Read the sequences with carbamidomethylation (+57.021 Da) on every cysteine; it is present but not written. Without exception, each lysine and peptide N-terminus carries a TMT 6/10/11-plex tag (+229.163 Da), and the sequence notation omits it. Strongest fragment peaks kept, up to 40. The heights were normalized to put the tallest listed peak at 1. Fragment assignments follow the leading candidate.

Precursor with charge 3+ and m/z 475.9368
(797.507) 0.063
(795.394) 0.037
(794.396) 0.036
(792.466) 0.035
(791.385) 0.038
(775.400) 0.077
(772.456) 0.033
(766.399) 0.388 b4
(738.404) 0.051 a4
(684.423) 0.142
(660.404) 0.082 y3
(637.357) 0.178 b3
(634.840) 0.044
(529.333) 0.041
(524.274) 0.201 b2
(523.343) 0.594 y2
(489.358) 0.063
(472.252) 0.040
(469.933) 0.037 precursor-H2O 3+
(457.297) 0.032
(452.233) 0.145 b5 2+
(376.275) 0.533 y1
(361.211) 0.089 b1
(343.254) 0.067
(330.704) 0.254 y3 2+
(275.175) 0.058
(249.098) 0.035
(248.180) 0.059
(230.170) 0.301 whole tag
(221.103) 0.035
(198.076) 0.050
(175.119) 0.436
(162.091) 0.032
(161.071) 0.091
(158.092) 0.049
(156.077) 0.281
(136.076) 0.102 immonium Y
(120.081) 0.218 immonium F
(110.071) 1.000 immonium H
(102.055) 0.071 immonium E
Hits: {"MYLEHFK": "99%"}
Modified residues: only the fixed ones | Chemical formula: C62[13C]8H106N12[15N]2O15S | Precursor mass error: -0.4 ppm | Measured neutral mass: 1424.789 Da | Residues whose order the peaks leave open: none

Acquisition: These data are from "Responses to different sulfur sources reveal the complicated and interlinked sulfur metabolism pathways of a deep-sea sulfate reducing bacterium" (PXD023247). The sample is from Oceanidesulfovibrio marinus. Sample details: run type: fraction series; strain: CS1; material: cells. Digestion: trypsin. Spectra were recorded on Q Exactive Plus using HCD fragmentation.